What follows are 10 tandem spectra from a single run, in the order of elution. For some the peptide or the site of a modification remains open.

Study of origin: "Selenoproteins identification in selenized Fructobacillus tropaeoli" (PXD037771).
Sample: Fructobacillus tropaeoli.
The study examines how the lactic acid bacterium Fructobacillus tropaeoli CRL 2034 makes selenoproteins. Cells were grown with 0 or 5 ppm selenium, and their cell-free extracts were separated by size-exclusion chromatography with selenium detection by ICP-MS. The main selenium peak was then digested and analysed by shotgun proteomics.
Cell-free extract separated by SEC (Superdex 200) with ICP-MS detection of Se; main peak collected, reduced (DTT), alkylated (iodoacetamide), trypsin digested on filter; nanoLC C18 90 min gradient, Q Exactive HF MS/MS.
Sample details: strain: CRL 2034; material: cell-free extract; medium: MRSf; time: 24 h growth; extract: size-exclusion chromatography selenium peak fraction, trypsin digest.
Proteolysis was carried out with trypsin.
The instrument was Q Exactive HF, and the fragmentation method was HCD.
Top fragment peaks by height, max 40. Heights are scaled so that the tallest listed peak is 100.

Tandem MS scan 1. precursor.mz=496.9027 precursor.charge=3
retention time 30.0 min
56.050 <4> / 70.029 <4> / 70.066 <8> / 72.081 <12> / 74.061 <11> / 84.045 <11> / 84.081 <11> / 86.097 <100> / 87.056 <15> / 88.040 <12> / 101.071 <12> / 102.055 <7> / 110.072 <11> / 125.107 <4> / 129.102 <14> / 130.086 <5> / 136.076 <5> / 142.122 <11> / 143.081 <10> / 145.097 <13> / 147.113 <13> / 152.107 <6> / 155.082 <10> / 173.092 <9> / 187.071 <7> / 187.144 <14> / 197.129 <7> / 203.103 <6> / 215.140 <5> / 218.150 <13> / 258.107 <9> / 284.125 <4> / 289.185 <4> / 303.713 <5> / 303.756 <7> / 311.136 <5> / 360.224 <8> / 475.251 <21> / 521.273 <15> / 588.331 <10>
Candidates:
- QAQSDADNAIDAAAK | 0.90
Chemical formula: C59H97N19O26
Calculated monoisotopic mass: 1487.6852 Da
Share of listed intensity explained: 66%
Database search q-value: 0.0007
Protein's organism: Fructobacillus tropaeoli
Residues whose order the peaks leave open: Q1-A9
Assignments: y1+ at 147.113 | y1++ at 74.061 | y2+ at 218.150 | y3+ at 289.185 | y3++ at 145.097 | y4+ at 360.224 | y5+ at 475.251 | y6+ at 588.331 | y1-H2O+ at 129.102 | y1-NH3+ at 130.086 | b3-NH3+ at 311.136 | a1+ at 101.071 | int. AA at 143.081 | int. DA at 187.071 | int. DAA at 258.107 | imm. Q-NH3 at 84.045 | imm. K-NH3 at 84.081 | imm. L/I at 86.097 | imm. N at 87.056 | imm. D at 88.040

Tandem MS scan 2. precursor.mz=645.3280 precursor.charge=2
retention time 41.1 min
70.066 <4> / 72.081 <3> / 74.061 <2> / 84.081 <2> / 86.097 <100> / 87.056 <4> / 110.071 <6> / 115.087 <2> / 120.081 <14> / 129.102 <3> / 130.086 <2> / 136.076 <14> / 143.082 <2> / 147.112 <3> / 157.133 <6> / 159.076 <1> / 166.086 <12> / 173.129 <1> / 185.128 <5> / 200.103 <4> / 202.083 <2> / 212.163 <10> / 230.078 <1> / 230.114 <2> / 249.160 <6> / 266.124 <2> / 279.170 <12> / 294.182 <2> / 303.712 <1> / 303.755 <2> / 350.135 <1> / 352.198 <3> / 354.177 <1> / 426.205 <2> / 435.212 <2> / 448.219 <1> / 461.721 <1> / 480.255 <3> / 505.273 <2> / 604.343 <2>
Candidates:
- LTHQSTNSAALF | 0.60
Assignments: y1+ at 166.086 | y2+ at 279.170 | b3+ at 352.198 | b4+ at 480.255 | b8++ at 435.212 | b8-H2O++ at 426.205 | b9-H2O++ at 461.721 | int. AA-CO at 115.087 | int. AA at 143.082 | int. AL-CO at 157.133 | int. SA at 159.076 | int. AL at 185.128 | int. NS at 202.083 | int. SAA at 230.114 | int. HQ at 266.124 | imm. T at 74.061 | imm. L/I at 86.097 | imm. N at 87.056 | imm. H at 110.071 | imm. F at 120.081

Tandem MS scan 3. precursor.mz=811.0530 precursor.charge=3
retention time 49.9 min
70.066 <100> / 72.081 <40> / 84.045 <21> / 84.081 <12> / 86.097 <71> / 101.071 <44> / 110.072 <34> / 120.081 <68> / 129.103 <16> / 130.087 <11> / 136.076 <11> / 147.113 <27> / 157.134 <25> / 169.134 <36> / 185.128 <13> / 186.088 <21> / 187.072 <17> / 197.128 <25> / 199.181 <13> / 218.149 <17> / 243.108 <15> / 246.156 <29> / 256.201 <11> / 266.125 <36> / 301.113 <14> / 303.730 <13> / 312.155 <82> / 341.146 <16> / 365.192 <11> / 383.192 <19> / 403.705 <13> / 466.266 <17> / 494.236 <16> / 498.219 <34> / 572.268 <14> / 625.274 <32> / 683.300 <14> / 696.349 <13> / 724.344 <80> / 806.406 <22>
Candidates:
- HQVEMVPVDADGQFAPNETFAK as its M+1 isotope | 0.90
Chemical formula: C107H160N28O35S
Calculated monoisotopic mass: 2429.1322 Da
Share of listed intensity explained: 80%
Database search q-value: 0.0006
Protein's organism: Fructobacillus tropaeoli
Residues whose order the peaks leave open: H1-Q2, P7-A15, P16-E18, T19-F20
Assignments: y1+ at 147.113 | y2+ at 218.149 | y4+ at 466.266 | y7+ at 806.406 | y7++ at 403.705 | b2+ at 266.125 | b3+ at 365.192 | b4+ at 494.236 | b5+ at 625.274 | b6+ at 724.344 | y1-H2O+ at 129.103 | y1-NH3+ at 130.087 | a6+ at 696.349 | int. VP-CO at 169.134 | int. GQ at 186.088 | int. DA at 187.072 | int. VP at 197.128 | int. DGQ at 301.113 | int. PVD at 312.155 | int. PNE at 341.146 | int. PVDA at 383.192 | int. PVDAD at 498.219 | imm. P at 70.066 | imm. V at 72.081 | imm. E-H2O at 84.045 | imm. K-NH3 at 84.081 | imm. Q at 101.071 | imm. H at 110.072 | imm. F at 120.081

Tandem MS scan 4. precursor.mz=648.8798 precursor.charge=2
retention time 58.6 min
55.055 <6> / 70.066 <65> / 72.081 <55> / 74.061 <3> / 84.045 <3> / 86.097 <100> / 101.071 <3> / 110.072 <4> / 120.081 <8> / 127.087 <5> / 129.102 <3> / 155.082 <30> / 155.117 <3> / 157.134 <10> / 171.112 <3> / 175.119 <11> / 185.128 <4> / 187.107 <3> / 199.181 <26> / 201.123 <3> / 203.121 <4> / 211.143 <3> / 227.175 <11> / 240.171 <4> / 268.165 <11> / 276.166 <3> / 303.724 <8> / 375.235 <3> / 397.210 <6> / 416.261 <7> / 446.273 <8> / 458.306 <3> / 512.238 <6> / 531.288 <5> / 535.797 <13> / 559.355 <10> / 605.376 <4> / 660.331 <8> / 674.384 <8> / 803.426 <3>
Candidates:
- ILPGLEDLAVTR | 0.99
Chemical formula: C58H101N15O18
Calculated monoisotopic mass: 1295.7449 Da
Share of listed intensity explained: 85%
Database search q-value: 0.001
Protein's organism: Fructobacillus tropaeoli
Residues whose order the peaks leave open: P3-L5
Assignments: y1+ at 175.119 | y2+ at 276.166 | y3+ at 375.235 | y4+ at 446.273 | y5+ at 559.355 | y6+ at 674.384 | y7+ at 803.426 | y10++ at 535.797 | b2+ at 227.175 | a2+ at 199.181 | int. PG-CO at 127.087 | int. PG at 155.082 | int. LA-CO at 157.134 | int. GL at 171.112 | int. LA at 185.128 | int. VT at 201.123 | int. LP at 211.143 | int. LPG at 268.165 | int. PGLE at 397.210 | int. PGLED at 512.238 | imm. P at 70.066 | imm. V at 72.081 | imm. T at 74.061 | imm. E-H2O at 84.045 | imm. L/I at 86.097

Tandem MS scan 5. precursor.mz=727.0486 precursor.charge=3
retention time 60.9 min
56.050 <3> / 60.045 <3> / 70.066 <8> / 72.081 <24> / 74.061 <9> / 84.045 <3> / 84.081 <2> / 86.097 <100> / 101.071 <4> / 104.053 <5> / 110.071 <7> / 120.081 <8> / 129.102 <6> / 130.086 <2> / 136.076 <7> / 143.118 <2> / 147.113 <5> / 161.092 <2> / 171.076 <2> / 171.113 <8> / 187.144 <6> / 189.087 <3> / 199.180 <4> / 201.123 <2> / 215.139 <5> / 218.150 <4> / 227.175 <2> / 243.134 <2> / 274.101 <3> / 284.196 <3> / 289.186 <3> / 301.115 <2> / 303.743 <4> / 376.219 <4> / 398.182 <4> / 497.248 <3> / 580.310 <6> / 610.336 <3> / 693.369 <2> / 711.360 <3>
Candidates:
- LGLPYHVITLSTGDMGFSAAK as its M+1 isotope | 0.90
Chemical formula: C99H156N24O29S
Calculated monoisotopic mass: 2177.1191 Da
Share of listed intensity explained: 89%
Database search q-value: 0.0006
Protein's organism: Fructobacillus tropaeoli
Residues whose order the peaks leave open: L1-G2, P4-M15, G16-F17
Assignments: y1+ at 147.113 | y1++ at 74.061 | y2+ at 218.150 | y3+ at 289.186 | y4+ at 376.219 | y6+ at 580.310 | b2+ at 171.113 | b3+ at 284.196 | y1-H2O+ at 129.102 | y1-NH3+ at 130.086 | y2-NH3+ at 201.123 | a2+ at 143.118 | int. ST-CO at 161.092 | int. ST-H2O at 171.076 | int. IT-CO at 187.144 | int. ST at 189.087 | int. IT at 215.139 | int. TGD at 274.101 | int. PYH at 398.182 | int. PYHV at 497.248 | int. PYHVI at 610.336 | imm. S at 60.045 | imm. P at 70.066 | imm. V at 72.081 | imm. K-NH3 at 84.081 | imm. L/I at 86.097 | imm. M at 104.053 | imm. H at 110.071 | imm. F at 120.081 | imm. Y at 136.076

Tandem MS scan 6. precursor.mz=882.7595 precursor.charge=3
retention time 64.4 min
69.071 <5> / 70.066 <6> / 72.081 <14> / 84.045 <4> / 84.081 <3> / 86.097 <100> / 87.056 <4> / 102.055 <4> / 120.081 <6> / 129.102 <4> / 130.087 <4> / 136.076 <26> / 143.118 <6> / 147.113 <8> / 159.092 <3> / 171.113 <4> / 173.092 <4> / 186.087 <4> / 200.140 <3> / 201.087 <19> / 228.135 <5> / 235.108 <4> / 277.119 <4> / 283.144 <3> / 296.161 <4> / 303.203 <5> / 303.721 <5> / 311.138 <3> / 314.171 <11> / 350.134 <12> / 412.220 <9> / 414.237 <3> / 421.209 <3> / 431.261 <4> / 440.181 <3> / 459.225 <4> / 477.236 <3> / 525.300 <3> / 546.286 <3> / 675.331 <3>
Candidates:
- EALYFEPSINIEGISSGYEDQGVK as its M+1 isotope | 0.90
Chemical formula: C118H177N27O42
Calculated monoisotopic mass: 2644.2544 Da
Share of listed intensity explained: 94%
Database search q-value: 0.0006
Residues whose order the peaks leave open: E1-A2, F5-Y18, G22-V23
Assignments: y1+ at 147.113 | y3+ at 303.203 | y4+ at 431.261 | y5+ at 546.286 | y6+ at 675.331 | b2+ at 201.087 | b3+ at 314.171 | b4+ at 477.236 | y1-H2O+ at 129.102 | y1-NH3+ at 130.087 | y4-NH3+ at 414.237 | b3-H2O+ at 296.161 | b4-H2O+ at 459.225 | a1+ at 102.055 | a2+ at 173.092 | int. GI-CO at 143.118 | int. GI at 171.113 | int. QG at 186.087 | int. IN-CO at 200.140 | int. IN at 228.135 | int. FE at 277.119 | int. YF-CO at 283.144 | int. YF at 311.138 | int. GYE at 350.134 | int. PSIN at 412.220 | int. YFE at 440.181 | int. PSINI at 525.300 | imm. P at 70.066 | imm. V at 72.081 | imm. E-H2O at 84.045 | imm. K-NH3 at 84.081 | imm. L/I at 86.097 | imm. N at 87.056 | imm. F at 120.081 | imm. Y at 136.076

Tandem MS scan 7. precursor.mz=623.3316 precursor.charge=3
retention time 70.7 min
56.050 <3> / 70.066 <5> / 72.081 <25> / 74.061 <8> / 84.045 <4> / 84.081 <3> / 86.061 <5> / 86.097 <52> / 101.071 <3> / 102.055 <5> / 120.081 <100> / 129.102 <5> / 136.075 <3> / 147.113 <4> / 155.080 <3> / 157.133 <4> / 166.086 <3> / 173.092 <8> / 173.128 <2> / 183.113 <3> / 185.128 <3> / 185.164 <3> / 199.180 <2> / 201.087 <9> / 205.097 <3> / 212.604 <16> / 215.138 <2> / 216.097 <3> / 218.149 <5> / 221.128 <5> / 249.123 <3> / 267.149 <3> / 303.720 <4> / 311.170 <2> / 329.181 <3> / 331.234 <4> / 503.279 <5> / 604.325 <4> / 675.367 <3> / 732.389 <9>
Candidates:
- AELNTLVTFFGATGDLAK | 0.90
Chemical formula: C85H134N20O27
Calculated monoisotopic mass: 1866.9727 Da
Share of listed intensity explained: 82%
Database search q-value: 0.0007
Protein's organism: Fructobacillus tropaeoli
Residues whose order the peaks leave open: A1-E2, L3-F10, G14-D15
Assignments: y1+ at 147.113 | y1++ at 74.061 | y2+ at 218.149 | y3+ at 331.234 | y5+ at 503.279 | y6+ at 604.325 | y7+ at 675.367 | y8+ at 732.389 | b2+ at 201.087 | y1-H2O+ at 129.102 | y7-H2O++ at 329.181 | a2+ at 173.092 | int. LA-CO at 157.133 | int. LA at 185.128 | int. FG at 205.097 | int. TL at 215.138 | int. NT at 216.097 | int. TF-CO at 221.128 | int. TF at 249.123 | imm. V at 72.081 | imm. E-H2O at 84.045 | imm. K-NH3 at 84.081 | imm. L/I at 86.097 | imm. E at 102.055 | imm. F at 120.081

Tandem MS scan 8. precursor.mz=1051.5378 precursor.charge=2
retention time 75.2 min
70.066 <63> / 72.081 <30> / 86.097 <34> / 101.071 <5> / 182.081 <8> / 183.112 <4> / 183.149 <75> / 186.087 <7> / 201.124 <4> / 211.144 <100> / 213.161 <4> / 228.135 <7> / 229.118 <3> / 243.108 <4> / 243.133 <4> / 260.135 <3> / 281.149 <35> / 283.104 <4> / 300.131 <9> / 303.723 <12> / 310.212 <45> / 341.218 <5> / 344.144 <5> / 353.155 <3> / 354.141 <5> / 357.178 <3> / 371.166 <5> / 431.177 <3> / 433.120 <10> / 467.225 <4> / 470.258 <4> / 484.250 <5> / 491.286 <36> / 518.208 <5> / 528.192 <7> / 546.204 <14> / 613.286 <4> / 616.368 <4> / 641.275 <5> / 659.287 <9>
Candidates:
- ISDDDILNLEIANGQPIVY | 0.90
Chemical formula: C93H148N22O33
Calculated monoisotopic mass: 2101.0579 Da
Share of listed intensity explained: 93%
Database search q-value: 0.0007
Protein's organism: Fructobacillus tropaeoli
Residues whose order the peaks leave open: I1-S2, L7-Q15, P16-I17
Assignments: y1+ at 182.081 | y2+ at 281.149 | y4+ at 491.286 | b2+ at 201.124 | b4+ at 431.177 | b5+ at 546.204 | b6+ at 659.287 | b2-H2O+ at 183.112 | b5-H2O+ at 528.192 | b6-H2O+ at 641.275 | a5+ at 518.208 | int. PI-CO at 183.149 | int. AN at 186.087 | int. PI at 211.144 | int. IV at 213.161 | int. LN at 228.135 | int. DI at 229.118 | int. ANG at 243.108 | int. LE at 243.133 | int. NGQ at 300.131 | int. PIV at 310.212 | int. ILN at 341.218 | int. DDI at 344.144 | int. NLE at 357.178 | int. ANGQ at 371.166 | int. SDDD at 433.120 | int. LNLE at 470.258 | imm. P at 70.066 | imm. V at 72.081 | imm. L/I at 86.097 | imm. Q at 101.071

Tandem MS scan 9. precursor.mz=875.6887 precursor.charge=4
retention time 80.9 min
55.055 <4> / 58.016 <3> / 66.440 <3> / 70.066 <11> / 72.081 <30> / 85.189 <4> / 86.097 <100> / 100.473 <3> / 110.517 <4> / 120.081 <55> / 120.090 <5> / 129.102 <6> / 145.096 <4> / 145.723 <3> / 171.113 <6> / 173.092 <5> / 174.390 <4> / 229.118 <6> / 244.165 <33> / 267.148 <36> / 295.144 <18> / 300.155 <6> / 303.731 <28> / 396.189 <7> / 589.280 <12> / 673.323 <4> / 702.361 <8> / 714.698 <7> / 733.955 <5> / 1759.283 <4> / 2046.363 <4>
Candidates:
- FFTAESVAN(+0.98)GHPDKVADQIADAILDAVLTEDPK as its M+1 isotope | 0.55
Assignments: y2+ at 244.165 | y5+ at 589.280 | y6+ at 702.361 | b2+ at 295.144 | b3+ at 396.189 | y1-H2O+ at 129.102 | a2+ at 267.148 | int. TA-CO at 145.096 | int. VA at 171.113 | int. TA at 173.092 | int. LD at 229.118 | int. IAD at 300.155 | imm. P at 70.066 | imm. V at 72.081 | imm. L/I at 86.097 | imm. F at 120.081

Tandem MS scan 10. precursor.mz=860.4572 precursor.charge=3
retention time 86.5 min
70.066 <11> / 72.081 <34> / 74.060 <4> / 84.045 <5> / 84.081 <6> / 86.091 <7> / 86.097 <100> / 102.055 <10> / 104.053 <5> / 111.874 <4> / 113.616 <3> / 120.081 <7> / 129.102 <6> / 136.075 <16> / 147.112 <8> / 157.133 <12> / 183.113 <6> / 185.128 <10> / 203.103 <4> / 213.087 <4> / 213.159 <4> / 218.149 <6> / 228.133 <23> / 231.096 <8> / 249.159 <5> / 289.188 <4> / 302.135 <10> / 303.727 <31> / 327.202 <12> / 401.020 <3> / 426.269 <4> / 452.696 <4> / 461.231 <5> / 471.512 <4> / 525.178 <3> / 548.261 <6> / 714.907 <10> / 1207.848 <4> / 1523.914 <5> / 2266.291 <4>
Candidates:
- INVVM(+15.99)VALVTEALAAYIDQSGDAAK as its M+1 isotope | 0.90
Chemical formula: C113H188N28O38S
Calculated monoisotopic mass: 2577.3360 Da
Share of listed intensity explained: 73%
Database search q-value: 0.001
Residues whose order the peaks leave open: I1-N2, M5-Q19, G21-D22
Assignments: y1+ at 147.112 | y1++ at 74.060 | y2+ at 218.149 | y3+ at 289.188 | y5+ at 461.231 | y6+ at 548.261 | b2+ at 228.133 | b3+ at 327.202 | b4+ at 426.269 | y1-H2O+ at 129.102 | int. AL-CO at 157.133 | int. AL at 185.128 | int. TE-CO at 203.103 | int. TE-H2O at 213.087 | int. LV at 213.159 | int. TE at 231.096 | int. TEA at 302.135 | imm. V at 72.081 | imm. E-H2O at 84.045 | imm. K-NH3 at 84.081 | imm. L/I at 86.097 | imm. E at 102.055 | imm. M at 104.053 | imm. Y at 136.075